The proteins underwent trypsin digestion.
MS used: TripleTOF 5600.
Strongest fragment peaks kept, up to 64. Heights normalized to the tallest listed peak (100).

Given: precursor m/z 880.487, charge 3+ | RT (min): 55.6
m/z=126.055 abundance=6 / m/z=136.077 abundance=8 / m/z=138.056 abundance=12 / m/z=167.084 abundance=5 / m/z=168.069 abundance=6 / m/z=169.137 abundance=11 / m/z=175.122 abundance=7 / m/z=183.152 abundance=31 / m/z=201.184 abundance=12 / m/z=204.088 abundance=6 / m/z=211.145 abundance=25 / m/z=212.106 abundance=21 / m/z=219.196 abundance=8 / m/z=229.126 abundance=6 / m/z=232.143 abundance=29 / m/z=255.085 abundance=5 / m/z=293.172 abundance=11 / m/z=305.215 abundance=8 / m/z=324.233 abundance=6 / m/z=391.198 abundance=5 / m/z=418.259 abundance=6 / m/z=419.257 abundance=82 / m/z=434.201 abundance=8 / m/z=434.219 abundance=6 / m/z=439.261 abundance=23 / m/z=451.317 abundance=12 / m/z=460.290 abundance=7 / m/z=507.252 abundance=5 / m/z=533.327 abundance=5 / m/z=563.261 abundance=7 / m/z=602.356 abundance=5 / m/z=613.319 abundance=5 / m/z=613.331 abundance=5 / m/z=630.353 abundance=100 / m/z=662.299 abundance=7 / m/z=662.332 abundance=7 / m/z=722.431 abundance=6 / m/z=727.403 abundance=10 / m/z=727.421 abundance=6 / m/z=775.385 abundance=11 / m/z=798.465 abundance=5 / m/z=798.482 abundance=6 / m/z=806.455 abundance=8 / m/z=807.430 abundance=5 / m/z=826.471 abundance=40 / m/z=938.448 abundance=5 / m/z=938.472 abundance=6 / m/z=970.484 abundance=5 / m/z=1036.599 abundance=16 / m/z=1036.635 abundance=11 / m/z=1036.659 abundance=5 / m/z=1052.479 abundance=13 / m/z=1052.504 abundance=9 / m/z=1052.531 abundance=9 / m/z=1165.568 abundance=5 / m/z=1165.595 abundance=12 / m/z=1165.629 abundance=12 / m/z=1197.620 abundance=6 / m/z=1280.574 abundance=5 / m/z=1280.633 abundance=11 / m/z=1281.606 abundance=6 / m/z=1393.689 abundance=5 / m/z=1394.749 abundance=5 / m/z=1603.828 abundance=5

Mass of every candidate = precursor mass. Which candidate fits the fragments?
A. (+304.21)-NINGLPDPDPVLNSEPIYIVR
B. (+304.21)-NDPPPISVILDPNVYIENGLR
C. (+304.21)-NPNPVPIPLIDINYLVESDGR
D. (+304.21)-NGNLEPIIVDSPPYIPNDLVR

(+304.21)-NPNPVPIPLIDINYLVESDGR, candidate C. Matched b and y ions per candidate: 3 for A, 2 for B, 16 for C and 3 for D.

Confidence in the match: 0.99
Peak labels:
y1	175.122
y2	232.143
y4	434.201
y6	662.299
y7	775.385
y8	938.448
y9	1052.504
y10	1165.595
y11	1280.633
y12	1393.689
y14	1603.828
b1	419.257
b3	630.353
b4	727.403
b5	826.471
b7	1036.599
b3-17	613.319
a3	602.356
a5	798.482
int PI	211.145
int INY	391.198
Y immonium	136.077
tag ion	305.215